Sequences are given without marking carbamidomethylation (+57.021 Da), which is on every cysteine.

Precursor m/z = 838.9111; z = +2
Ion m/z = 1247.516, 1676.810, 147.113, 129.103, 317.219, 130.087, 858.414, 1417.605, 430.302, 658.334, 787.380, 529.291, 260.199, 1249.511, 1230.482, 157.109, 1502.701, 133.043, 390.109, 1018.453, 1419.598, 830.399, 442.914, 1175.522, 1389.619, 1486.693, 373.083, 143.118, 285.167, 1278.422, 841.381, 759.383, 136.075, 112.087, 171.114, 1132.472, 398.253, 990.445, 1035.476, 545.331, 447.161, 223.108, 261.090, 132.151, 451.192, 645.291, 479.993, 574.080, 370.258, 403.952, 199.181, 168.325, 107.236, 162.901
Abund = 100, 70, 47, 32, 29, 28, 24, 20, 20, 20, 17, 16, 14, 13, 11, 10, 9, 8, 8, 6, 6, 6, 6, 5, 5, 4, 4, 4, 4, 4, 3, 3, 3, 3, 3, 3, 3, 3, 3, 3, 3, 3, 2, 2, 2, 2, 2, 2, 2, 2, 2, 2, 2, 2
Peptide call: RQIMEEACNDLGLK
Chance of being right: 0.99
Mods: only the fixed ones
Chemical formula: C68H117N21O24S2
Theoretical neutral mass: 1675.8022 Da
Mass error: +3.3 ppm
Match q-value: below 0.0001
Protein match: DUF3798 domain-containing protein (FUT82_04205, A0A0B7GZD5)
Fragment assignments:
* 112.087 = immonium R-NH3
* 129.103 = y1-H2O
* 130.087 = y1-NH3
* 133.043 = immonium C(cam)
* 143.118 = int. LG-CO
* 147.113 = y1
* 171.114 = int. LG
* 260.199 = y2
* 261.090 = int. ME
* 285.167 = b2
* 317.219 = y3
* 370.258 = a3
* 390.109 = int. CND
* 398.253 = b3
* 430.302 = y4
* 529.291 = b4
* 545.331 = y5
* 658.334 = b5
* 759.383 = a6
* 787.380 = b6
* 830.399 = prec-NH3++
* 841.381 = b7-NH3
* 858.414 = b7
* 990.445 = a8
* 1018.453 = b8
* 1230.482 = b10-NH3
* 1247.516 = b10
* 1502.701 = y13-H2O
* 1676.810 = prec

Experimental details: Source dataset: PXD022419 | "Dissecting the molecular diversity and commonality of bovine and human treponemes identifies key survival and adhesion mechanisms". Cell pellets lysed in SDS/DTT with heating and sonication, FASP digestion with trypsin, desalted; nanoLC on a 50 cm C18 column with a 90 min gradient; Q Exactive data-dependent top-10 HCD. The sample: material: cell pellet. Cleavage enzyme: trypsin. Spectra were acquired on Q Exactive.